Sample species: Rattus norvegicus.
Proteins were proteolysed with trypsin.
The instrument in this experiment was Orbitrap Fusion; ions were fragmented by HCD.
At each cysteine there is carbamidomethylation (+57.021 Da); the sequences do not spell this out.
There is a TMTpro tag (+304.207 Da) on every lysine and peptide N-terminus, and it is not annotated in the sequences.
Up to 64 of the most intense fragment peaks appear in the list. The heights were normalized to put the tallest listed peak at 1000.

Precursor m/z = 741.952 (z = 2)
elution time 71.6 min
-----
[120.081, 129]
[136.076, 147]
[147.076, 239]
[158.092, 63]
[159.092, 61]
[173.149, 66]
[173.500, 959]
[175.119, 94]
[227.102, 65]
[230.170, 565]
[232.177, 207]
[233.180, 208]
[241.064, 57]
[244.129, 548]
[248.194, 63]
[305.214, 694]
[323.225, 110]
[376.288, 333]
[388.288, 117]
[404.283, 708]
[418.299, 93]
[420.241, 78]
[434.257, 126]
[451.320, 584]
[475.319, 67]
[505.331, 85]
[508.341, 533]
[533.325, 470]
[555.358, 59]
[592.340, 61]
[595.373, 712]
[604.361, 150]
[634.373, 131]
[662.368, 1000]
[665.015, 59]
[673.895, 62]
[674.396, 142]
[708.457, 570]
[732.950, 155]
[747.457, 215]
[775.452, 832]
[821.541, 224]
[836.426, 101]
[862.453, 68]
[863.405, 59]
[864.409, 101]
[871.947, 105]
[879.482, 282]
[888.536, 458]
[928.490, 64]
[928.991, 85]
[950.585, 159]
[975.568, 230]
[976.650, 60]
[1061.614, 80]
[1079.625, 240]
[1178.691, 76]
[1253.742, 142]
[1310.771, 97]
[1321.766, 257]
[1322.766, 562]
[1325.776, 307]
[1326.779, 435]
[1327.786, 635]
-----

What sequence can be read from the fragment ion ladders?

From precursor m/z 741.952 and charge 2+, the neutral mass comes to 1481.889 Da.

From the C-terminus, the y series, with water plus one proton (19.018) as its origin:
y1 451.320: +432.302 = K(+304.21)
y2 508.341: +57.021 = G
y3 595.373: +87.032 = S
y4 708.457: +113.084 = L/I
y5 821.541: +113.084 = L/I
y6 950.585: +129.044 = E
y7 1079.625: +129.040 = E
Remaining mass between the last y ion and MH+: 403.27 = V with the terminal +304.21

The b-ion series, read from the N-terminus, with a start of 1.007 (one proton):
b1 404.283: +403.276 = V with the terminal +304.21
b2 533.325: +129.042 = E
b3 662.368: +129.043 = E
b4 775.452: +113.084 = L/I
b5 888.536: +113.084 = L/I
b6 975.568: +87.032 = S
Last b ion to MH+ minus water: 489.32 = a gap (could be G + K(+304.21), in either order)

Match: VEEILSGK, calculated mass 1481.895 Da. The steps do not tell L from I, so the letters chosen there are not shown by the ladders.

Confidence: confident
Labelled peaks:
y1: 451.320
y2: 508.341
y3: 595.373
y4: 708.457
y5: 821.541
y6: 950.585
y7: 1079.625
b1: 404.283
b2: 533.325
b3: 662.368
b4: 775.452
b5: 888.536
b6: 975.568
y7-H2O: 1061.614
a1: 376.288
a2: 505.331
a3: 634.373
a4: 747.457
precursor-H2O^2: 732.950
cleaved tag: 305.214